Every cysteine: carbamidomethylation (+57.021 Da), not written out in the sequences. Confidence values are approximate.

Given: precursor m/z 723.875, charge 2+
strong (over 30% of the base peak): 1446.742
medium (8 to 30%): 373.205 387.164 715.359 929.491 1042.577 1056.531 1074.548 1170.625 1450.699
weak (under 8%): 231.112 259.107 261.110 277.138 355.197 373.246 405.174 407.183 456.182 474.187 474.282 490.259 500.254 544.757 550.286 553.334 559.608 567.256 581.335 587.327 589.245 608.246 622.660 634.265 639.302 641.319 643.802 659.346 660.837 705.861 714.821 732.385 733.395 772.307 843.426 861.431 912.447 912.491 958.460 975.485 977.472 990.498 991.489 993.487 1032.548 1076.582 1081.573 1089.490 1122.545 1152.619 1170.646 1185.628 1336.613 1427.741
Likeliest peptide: EFQIK[+86.0368]ENVPEK
Match probability: 90%
Modifications: hydroxyisobutyrylation on K5; Monoisotopic mass: 1445.7402 Da; Intensity explained: 69%; Backbone bonds with an ion: 8 of 10; From protein: N-myc-interactor (Nmi, O35309); Residues: 58-68; Neutral mass: 1445.735 Da; Order not fixed by the main ion series: P9-K11
What each peak is: 259.11 [b2-H2O] | 355.20 [y3-H2O] | 373.21 [y3] | 387.16 [b3-H2O] | 405.17 [b3] | 500.25 [b4-H2O] | 659.35 [y10^2+] | 715.36 [y6] | 732.39 [b5] | 843.43 [b6-H2O] | 861.43 [b6] | 929.49 [y7] | 958.46 [b7-NH3] | 975.49 [b7] | 1042.58 [y8] | 1056.53 [b8-H2O] | 1074.55 [b8] | 1152.62 [y9-H2O] | 1170.65 [y9] | 1446.74 [precursor]

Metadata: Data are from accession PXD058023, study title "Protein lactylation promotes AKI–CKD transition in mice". Source species: Mus musculus. The sample: material: kidney. Protease used: trypsin. The mass spectrometer was timsTOF Pro. Where isotope peaks gave a fragment's charge, it was converted to its singly charged m/z.